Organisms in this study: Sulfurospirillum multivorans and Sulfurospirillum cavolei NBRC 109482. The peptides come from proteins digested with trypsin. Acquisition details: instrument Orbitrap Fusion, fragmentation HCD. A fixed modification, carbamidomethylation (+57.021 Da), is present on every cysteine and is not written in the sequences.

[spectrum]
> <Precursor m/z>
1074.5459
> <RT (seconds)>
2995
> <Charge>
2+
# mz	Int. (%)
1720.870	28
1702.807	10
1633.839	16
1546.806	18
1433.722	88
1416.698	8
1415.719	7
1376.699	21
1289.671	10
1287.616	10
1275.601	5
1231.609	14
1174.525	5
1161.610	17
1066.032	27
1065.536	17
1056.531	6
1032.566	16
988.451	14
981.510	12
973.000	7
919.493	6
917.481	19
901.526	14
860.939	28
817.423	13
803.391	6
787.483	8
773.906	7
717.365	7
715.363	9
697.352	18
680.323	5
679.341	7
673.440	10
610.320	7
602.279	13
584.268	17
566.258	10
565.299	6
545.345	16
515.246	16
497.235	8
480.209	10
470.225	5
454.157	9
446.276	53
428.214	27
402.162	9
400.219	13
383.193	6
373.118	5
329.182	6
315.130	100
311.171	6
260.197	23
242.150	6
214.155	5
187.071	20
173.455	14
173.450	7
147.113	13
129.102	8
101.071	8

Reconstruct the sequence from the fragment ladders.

With m/z 1074.5459 and charge 2+, the precursor has a neutral mass of 2147.077 Da.

We read the y series from the C-terminus, starting from water plus a proton (19.018):
y1 147.113: +128.095 = K
y2 260.197: +113.084 = L/I
y3 446.276: +186.079 = W
y4 545.345: +99.069 = V
y5 673.440: +128.095 = K
y6 787.483: +114.043 = N
y7 901.526: +114.043 = N
y8 1032.566: +131.040 = M
y9 1161.610: +129.044 = E
y10 1289.671: +128.061 = Q
y11 1376.699: +87.028 = S
y12 1433.722: +57.023 = G
y13 1546.806: +113.084 = L/I
y14 1633.839: +87.033 = S
y15 1720.870: +87.031 = S
Gap from the last y ion to MH+: 427.21 = an unassigned stretch

b-ion series, N-terminus onward, starting at 1.007 (a proton):
b 187.071: +186.064 = perhaps W, or A + D, or E + G (order unknown)
b 315.130: +128.059 = Q
b 428.214: +113.084 = L/I
b 515.246: +87.032 = S
b 602.279: +87.033 = S
b 715.363: +113.084 = L/I
b 1702.807: +987.444 = an unassigned stretch
Step from the last b ion to MH+ less water: 427.27 = an unassigned stretch

From these steps alone: <gap 186.064>QLSSLGSQEMNNKVWLK. I and L are not distinguished.

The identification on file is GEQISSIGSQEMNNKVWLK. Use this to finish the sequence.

The gap of 186.064 is GE, calculated 186.064.
Whole peptide: calculated 2147.068 Da, measured 2147.077.

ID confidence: 99%
Matched peaks: 315.130 [b3] | 1433.722 [y12] | 446.276 [y3] | 860.939 [y15++] | 1720.870 [y15] | 1066.032 [precursor-NH3++] | 428.214 [b4] | 260.197 [y2] | 1376.699 [y11] | 187.071 [b2] | 917.481 [y16++] | 697.352 [b7-H2O] | 1546.806 [y13] | 584.268 [b6-H2O] | 1065.536 [precursor-H2O++] | 1161.610 [y9] | 545.345 [y4] | 515.246 [b5] | 1032.566 [y8] | 1633.839 [y14] | 901.526 [y7] | 817.423 [y14++] | 147.113 [y1] | 602.279 [b6] | 400.219 [a4] | 981.510 [y17++] | 1702.807 [b16] | 1289.671 [y10] | 673.440 [y5] | 715.363 [b7] | 402.162 [GSQE internal] | 497.235 [b5-H2O] | 129.102 [y1-H2O] | 101.071 [immonium Q] | 1416.698 [y12-NH3] | 787.483 [y6] | 1415.719 [y12-H2O] | 973.000 [y17-NH3++] | 717.365 [y12++] | 773.906 [y13++] | 311.171 [QIS-H2O internal] | 329.182 [QIS internal] | 242.150 [QI internal] | 214.155 [QI-CO internal]